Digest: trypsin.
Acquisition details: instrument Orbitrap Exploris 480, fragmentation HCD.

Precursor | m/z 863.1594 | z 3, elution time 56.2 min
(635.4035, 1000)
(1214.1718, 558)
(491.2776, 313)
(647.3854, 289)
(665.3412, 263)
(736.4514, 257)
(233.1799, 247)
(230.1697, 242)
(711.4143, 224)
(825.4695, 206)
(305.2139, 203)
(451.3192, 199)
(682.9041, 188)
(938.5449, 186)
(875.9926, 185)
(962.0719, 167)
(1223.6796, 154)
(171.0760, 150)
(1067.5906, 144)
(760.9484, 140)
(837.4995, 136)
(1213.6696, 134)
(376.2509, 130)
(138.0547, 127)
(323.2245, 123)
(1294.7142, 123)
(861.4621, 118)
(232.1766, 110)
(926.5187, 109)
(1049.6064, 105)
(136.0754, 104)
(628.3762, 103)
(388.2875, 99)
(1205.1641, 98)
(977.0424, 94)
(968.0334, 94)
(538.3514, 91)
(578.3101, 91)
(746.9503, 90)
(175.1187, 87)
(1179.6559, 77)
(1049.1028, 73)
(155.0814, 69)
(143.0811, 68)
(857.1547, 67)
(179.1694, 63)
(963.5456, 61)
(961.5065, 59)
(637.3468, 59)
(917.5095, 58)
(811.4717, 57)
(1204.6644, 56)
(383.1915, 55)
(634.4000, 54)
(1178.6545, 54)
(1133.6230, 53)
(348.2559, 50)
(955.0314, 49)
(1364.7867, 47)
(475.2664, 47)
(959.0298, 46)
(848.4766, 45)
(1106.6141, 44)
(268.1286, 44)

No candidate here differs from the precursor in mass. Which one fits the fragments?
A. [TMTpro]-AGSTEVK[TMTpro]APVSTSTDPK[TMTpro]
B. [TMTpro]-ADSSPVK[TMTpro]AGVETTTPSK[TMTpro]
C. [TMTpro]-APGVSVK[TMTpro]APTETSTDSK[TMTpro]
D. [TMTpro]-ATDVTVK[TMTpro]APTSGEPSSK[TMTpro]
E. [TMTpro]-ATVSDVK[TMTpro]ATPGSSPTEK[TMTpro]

B, which is [TMTpro]-ADSSPVK[TMTpro]AGVETTTPSK[TMTpro].

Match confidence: 99%
Peak labels:
whole tag 305.2139
a1 348.2559
b1 376.2509
y1 451.3192
b2 491.2776
y2 538.3514
b3 578.3101
y3 635.4035
a4 637.3468
b7++ 647.3854
b4 665.3412
b8++ 682.9041
b9++ 711.4143
y4 736.4514
b10++ 760.9484
b11++ 825.4695
y5 837.4995
precursor-H2O+++ 857.1547
b6 861.4621
b12++ 875.9926
b13-H2O++ 917.5095
b13++ 926.5187
y6 938.5449
y13++ 962.0719
b14-H2O++ 968.0334
b14++ 977.0424
y15++ 1049.1028
y15++ isotope 1049.6064
y7 1067.5906
y16++ 1106.6141
y9 1223.6796
y10 1294.7142